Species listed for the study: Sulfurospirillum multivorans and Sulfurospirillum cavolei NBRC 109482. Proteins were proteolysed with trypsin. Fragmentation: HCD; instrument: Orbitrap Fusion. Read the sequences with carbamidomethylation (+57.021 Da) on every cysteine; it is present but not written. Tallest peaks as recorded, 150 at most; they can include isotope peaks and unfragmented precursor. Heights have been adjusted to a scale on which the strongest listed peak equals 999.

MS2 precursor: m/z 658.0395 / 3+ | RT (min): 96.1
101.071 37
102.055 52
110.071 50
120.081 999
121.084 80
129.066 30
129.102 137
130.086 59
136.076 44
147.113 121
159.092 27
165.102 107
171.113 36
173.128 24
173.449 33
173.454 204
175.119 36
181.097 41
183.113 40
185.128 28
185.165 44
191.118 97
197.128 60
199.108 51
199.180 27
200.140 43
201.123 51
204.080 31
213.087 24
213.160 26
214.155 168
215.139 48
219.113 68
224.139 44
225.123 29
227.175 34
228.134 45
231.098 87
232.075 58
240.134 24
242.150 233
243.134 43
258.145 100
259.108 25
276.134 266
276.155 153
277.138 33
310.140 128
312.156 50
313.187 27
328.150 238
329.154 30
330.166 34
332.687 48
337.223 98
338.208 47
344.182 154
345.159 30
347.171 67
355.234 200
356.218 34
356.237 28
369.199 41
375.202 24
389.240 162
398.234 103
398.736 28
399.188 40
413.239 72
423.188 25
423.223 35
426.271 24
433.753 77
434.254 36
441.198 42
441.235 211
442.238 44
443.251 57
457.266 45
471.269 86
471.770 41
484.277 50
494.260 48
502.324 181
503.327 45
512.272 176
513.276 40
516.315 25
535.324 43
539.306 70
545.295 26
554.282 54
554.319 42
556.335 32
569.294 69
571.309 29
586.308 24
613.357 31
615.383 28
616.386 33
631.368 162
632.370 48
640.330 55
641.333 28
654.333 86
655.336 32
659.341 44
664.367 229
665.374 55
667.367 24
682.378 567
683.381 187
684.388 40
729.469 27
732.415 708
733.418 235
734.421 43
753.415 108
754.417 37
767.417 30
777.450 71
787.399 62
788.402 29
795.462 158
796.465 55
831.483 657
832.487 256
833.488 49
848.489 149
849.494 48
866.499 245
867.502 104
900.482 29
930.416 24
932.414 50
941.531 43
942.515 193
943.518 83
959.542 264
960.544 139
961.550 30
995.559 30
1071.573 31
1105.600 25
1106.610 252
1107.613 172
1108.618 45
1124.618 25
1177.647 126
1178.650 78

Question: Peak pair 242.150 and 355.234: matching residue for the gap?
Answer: The step is 113.084; leucine or isoleucine (L/I) has residue mass 113.084 and matches it.

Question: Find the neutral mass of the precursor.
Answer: 1971.097 Da, found by subtracting 1.00728 from the m/z and multiplying the difference by 3.

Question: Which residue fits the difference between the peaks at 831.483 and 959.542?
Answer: Between the peaks lies a gap of 128.059, matching glutamine (Q), for which the residue mass is 128.059.

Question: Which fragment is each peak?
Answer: 101.071 = a1+; 102.055 = immonium E; 120.081 = immonium F; 121.084 = immonium F isotope; 129.102 = y1-H2O+; 130.086 = y1-NH3+; 147.113 = y1+; 171.113 = internal-PT-CO; 173.128 = internal-VT-CO; 181.097 = internal-PT-H2O; 183.113 = internal-VT-H2O; 185.128 = internal-IA; 191.118 = internal-AF-CO; 199.108 = internal-PT; 199.180 = internal-II-CO; 200.140 = internal-QV-CO; 201.123 = internal-VT; 213.087 = internal-TE-H2O; 214.155 = a2+; 215.139 = internal-EI-CO; 219.113 = internal-AF; 224.139 = b2-H2O+; 225.123 = b2-NH3+; 227.175 = internal-II; 228.134 = internal-QV; 231.098 = internal-TE; 242.150 = b2+; 243.134 = internal-EI; 258.145 = y2-H2O+; 276.134 = internal-FQ; 276.155 = y2+; 277.138 = internal-FQ isotope; 310.140 = internal-PTE-H2O; 312.156 = internal-VTE-H2O; 328.150 = internal-PTE; 329.154 = internal-PTE isotope; 330.166 = internal-VTE; 337.223 = b3-H2O+; 338.208 = b3-NH3+; 344.182 = internal-TEI; 347.171 = internal-AFQ; 355.234 = b3+; 356.218 = internal-ELL; 356.237 = b3+ isotope; 375.202 = internal-FQV; 389.240 = y3+; 441.235 = internal-IPTE; 442.238 = internal-IPTE isotope; 443.251 = internal-VTEL; 457.266 = internal-TELL; 471.269 = y8-H2O++; 471.770 = y8-H2O++ isotope; 502.324 = y4+; 503.327 = y4+ isotope; 512.272 = internal-PTEIA; 513.276 = internal-PTEIA isotope; 535.324 = b5-H2O+; 545.295 = y9-NH3++; 613.357 = y5-H2O+; 631.368 = y5+; 632.370 = y5+ isotope; 659.341 = internal-PTEIAF; 664.367 = b6-H2O+; 665.374 = b6-H2O+ isotope; 682.378 = b6+; 683.381 = b6+ isotope; 684.388 = b6+ 2nd isotope; 732.415 = y6+; 733.418 = y6+ isotope; 734.421 = y6+ 2nd isotope; 777.450 = b7-H2O+; 795.462 = b7+; 796.465 = b7+ isotope; 831.483 = y7+; 832.487 = y7+ isotope; 833.488 = y7+ 2nd isotope; 848.489 = b8-H2O+; 849.494 = b8-H2O+ isotope; 866.499 = b8+; 867.502 = b8+ isotope; 941.531 = y8-H2O+; 942.515 = y8-NH3+; 943.518 = y8-NH3+ isotope; 959.542 = y8+; 960.544 = y8+ isotope; 961.550 = y8+ 2nd isotope; 995.559 = b9-H2O+; 1106.610 = y9+; 1107.613 = y9+ isotope; 1108.618 = y9+ 2nd isotope; 1177.647 = y10+; 1178.650 = y10+ isotope

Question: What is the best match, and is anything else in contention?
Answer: QIIPTEIAFQVTELLEK, probability 0.99
Probably co-isolated: CAIPDHDEALKWMSQALIHSGVIEDLNELDGIGHR/6 at m/z 657.49, with 175.119 = y1+; 232.075 = b2+; 345.159 = b3+; 369.199 = y3+; 539.306 = y5+; 654.333 = y6+; 767.417 = y7+